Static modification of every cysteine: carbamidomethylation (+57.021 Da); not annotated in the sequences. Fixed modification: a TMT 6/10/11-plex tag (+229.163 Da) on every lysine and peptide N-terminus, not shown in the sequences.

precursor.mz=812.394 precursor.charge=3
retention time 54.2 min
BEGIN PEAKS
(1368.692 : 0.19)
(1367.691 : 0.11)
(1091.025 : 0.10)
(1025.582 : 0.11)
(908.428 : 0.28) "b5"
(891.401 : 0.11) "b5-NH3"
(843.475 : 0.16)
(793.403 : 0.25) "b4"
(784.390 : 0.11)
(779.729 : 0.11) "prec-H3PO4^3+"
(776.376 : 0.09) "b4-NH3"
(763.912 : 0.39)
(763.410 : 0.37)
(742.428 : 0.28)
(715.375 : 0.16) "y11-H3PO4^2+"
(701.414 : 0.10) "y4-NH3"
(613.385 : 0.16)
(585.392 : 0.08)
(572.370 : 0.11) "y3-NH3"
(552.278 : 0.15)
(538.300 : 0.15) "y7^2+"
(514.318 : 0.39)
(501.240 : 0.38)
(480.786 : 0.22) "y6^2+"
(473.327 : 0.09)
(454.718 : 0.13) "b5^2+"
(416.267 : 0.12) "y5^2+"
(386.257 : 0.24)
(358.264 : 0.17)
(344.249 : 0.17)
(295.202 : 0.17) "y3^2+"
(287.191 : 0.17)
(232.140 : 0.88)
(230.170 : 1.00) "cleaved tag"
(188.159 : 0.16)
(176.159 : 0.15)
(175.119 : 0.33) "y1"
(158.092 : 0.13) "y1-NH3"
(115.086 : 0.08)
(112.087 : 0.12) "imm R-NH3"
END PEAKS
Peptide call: RYEDDGIS(ph)DDEIEGKR
Probability correct: 0.90
Modifications: phosphorylation on S8
Elemental formula: C93[13C]8H162N25[15N]2O40P
Calculated mass: 2434.1419 Da
Matched intensity: 41%
Bonds covered: 7 of 15
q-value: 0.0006
From protein: Lysine-specific demethylase 2A (KDM2A, Q9Y2K7)
Position in protein: 21-36
Protein's organism: Homo sapiens
Residues whose order the peaks leave open: R1-D4, G6-D9, I12-E13, G14-K15

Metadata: Sample species: Homo sapiens. Sample details: strain: KKU-100; material: biliary tract cancer cells; extract: IMAC phosphopeptide enrichment. The digestion used trypsin. The peptides were measured on Q Exactive.